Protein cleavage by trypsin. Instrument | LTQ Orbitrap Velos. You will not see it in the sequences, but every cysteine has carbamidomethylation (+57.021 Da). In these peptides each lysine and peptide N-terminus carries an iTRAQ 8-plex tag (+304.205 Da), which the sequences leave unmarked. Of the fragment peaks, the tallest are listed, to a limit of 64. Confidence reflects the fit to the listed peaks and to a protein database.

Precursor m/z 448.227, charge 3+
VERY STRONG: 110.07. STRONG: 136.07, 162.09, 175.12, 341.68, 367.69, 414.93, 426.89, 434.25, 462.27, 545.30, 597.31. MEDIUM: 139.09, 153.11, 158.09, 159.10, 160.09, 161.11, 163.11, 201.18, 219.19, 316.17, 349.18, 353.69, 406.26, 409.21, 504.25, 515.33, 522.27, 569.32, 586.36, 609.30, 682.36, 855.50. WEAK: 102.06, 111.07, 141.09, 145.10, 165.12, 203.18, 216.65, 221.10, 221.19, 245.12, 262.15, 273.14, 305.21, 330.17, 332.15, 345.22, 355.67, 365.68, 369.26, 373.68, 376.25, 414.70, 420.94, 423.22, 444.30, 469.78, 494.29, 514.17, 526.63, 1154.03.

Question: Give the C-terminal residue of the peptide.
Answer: The residue is arginine (R).

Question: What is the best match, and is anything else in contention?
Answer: EYHM(+15.99)LSSR
Est. probability: 0.99

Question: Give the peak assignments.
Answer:
- E immonium, 102.06
- H immonium, 110.07
- H immonium isotope, 111.07
- Y immonium, 136.07
- y(1)-NH3, 158.09
- y(1), 175.12
- y(2)-NH3, 245.12
- y(2), 262.15
- y(3)-NH3, 332.15
- y(6)-CH4SO(2+), 341.68
- y(3), 349.18
- b(3)(2+), 367.69
- y(6)(2+), 373.68
- a(1), 406.26
- parent-CH4SO(3+), 426.89
- b(1), 434.25
- y(4), 462.27
- y(5)-CH4SO, 545.30
- a(2), 569.32
- b(2), 597.31
- y(5), 609.30

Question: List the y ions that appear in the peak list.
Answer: y1, y2, y3, y4, y5 and y6.